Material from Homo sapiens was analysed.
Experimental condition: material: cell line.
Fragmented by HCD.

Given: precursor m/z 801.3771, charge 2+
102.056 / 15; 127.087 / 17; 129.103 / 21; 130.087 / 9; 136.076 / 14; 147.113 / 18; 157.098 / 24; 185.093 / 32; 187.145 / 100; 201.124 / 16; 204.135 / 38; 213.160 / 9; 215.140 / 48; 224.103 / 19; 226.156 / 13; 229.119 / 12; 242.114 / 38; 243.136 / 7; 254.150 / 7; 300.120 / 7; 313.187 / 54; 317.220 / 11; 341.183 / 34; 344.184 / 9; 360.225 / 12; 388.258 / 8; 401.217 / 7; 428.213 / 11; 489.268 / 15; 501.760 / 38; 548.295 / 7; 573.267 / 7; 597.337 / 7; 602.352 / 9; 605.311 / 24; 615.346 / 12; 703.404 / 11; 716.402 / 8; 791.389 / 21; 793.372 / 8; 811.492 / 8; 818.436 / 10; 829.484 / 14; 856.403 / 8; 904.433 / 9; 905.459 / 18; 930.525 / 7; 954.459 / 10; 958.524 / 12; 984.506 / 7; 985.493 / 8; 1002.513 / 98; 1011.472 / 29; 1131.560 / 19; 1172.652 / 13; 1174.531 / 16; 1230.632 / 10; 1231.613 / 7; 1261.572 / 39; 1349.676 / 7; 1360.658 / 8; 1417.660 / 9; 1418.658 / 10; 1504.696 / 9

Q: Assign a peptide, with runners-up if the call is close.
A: PSGVSYGYWGC[Carbamidomethyl]AIGK (confidence 99%)

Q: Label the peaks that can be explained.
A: y1-H2O = 129.103; y1-NH3 = 130.087; imm Y = 136.076; y1 = 147.113; a2 = 157.098; b2 = 185.093; y2 = 204.135; b3-H2O = 224.103; b3 = 242.114; a4 = 313.187; y3 = 317.220; b4 = 341.183; y4 = 388.258; b5 = 428.213; b6-H2O = 573.267; y6 = 605.311; y7 = 791.389; y8 = 954.459; y9 = 1011.472; y10 = 1174.531; y11 = 1261.572; y13 = 1417.660; y13 13C = 1418.658; y14 = 1504.696

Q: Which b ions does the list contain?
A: b2, b3, b4 and b5.

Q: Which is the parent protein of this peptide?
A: Proteasome subunit alpha type-3 (PSMA3, P25788), residues 154 to 168.